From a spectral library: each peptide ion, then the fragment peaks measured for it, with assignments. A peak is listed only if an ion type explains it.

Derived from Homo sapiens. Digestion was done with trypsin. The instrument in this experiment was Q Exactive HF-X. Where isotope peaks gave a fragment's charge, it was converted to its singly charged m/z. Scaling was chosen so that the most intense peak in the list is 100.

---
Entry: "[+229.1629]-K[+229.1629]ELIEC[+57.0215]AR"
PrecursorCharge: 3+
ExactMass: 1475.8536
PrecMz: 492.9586
msms:
- [102.055, 41.2, "E immonium"]
- [112.087, 11.3, "R-17 immonium"]
- [158.093, 19.4, "y_1-17"]
- [175.119, 93.8, "y_1"]
- [230.171, 73.1, "intact tag"]
- [559.435, 14.3, "a_1"]
- [688.477, 14.1, "a_2"]
- [716.472, 22.0, "b_2"]
- [829.557, 24.8, "b_3"]
- [942.642, 20.7, "b_4"]
- [1071.683, 28.5, "b_5"]
- [1476.863, 100.0, "p"]
Probability correct: 0.99

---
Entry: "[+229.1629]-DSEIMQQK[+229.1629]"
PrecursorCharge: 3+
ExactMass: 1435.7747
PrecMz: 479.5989
msms:
- [101.071, 11.2, "Q immonium"]
- [102.055, 5.2, "E immonium"]
- [104.053, 30.9, "M immonium"]
- [230.171, 39.9, "intact tag"]
- [260.107, 3.0, "internal MQ"]
- [345.198, 10.7, "b_1"]
- [376.277, 51.9, "y_1"]
- [404.235, 3.3, "a_2"]
- [432.230, 13.3, "b_2"]
- [486.325, 3.0, "y_2-18"]
- [487.309, 13.4, "y_2-17"]
- [504.336, 24.3, "y_2"]
- [533.278, 29.3, "a_3"]
- [543.263, 3.1, "b_3-18"]
- [561.273, 100.0, "b_3"]
- [614.384, 9.0, "y_3-18"]
- [615.368, 20.1, "y_3-17"]
- [632.395, 11.4, "y_3"]
- [646.363, 14.4, "a_4"]
- [674.358, 37.9, "b_4"]
- [805.399, 4.3, "b_5"]
Probability correct: 0.99

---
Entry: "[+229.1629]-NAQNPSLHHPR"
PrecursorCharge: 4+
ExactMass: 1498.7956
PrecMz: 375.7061
msms:
- [101.071, 11.3, "Q immonium"]
- [110.072, 68.9, "H immonium"]
- [175.119, 39.7, "y_1"]
- [230.171, 100.0, "intact tag"]
- [272.172, 44.5, "y_2"]
- [273.649, 7.9, "y_4^2+"]
- [344.213, 55.5, "b_1"]
- [373.706, 8.0, "y_6^2+"]
- [409.231, 19.9, "y_3"]
- [415.250, 31.0, "b_2"]
- [543.309, 9.3, "b_3"]
- [546.290, 18.1, "y_4"]
- [659.372, 13.0, "y_5"]
Probability correct: 0.99

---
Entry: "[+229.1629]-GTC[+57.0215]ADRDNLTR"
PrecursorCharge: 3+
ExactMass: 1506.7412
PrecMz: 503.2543
msms:
- [112.087, 13.3, "R-17 immonium"]
- [133.043, 11.1, "C(cam) immonium"]
- [158.093, 21.6, "y_1-17"]
- [175.120, 88.9, "y_1"]
- [230.171, 41.1, "intact tag"]
- [259.141, 10.6, "y_2-17"]
- [276.168, 10.5, "y_2"]
- [379.202, 7.0, "y_6-17^2+"]
- [388.244, 21.4, "b_2"]
- [520.277, 6.9, "a_3"]
- [548.272, 12.9, "b_3"]
- [618.324, 14.2, "y_5"]
- [734.336, 20.7, "b_5"]
- [774.424, 34.6, "y_6"]
- [872.425, 6.6, "b_6-18"]
- [1005.464, 15.6, "b_7"]
- [1091.514, 10.4, "a_8"]
- [1119.510, 46.4, "b_8"]
- [1204.598, 37.2, "a_9"]
- [1232.590, 12.6, "b_9"]
- [1507.754, 100.0, "p"]
Probability correct: 0.99

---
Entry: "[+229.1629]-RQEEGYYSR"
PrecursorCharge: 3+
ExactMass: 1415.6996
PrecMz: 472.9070
msms:
- [101.071, 18.6, "Q immonium"]
- [102.055, 22.6, "E immonium"]
- [112.087, 11.3, "R-17 immonium"]
- [136.076, 85.1, "Y immonium"]
- [158.093, 12.7, "y_1-17"]
- [175.120, 54.2, "y_1"]
- [193.640, 9.7, "b_1^2+"]
- [230.171, 100.0, "intact tag"]
- [245.125, 12.6, "y_2-17"]
- [262.152, 10.0, "y_2"]
- [386.712, 7.9, "b_4^2+"]
- [425.215, 22.5, "y_3"]
- [497.305, 18.0, "b_2-17"]
- [626.347, 7.2, "b_3-17"]
- [645.300, 31.0, "y_5"]
- [829.438, 30.6, "b_5"]
- [964.508, 42.4, "a_6"]
- [992.503, 13.4, "b_6"]
- [1416.709, 52.9, "p"]
Probability correct: 0.99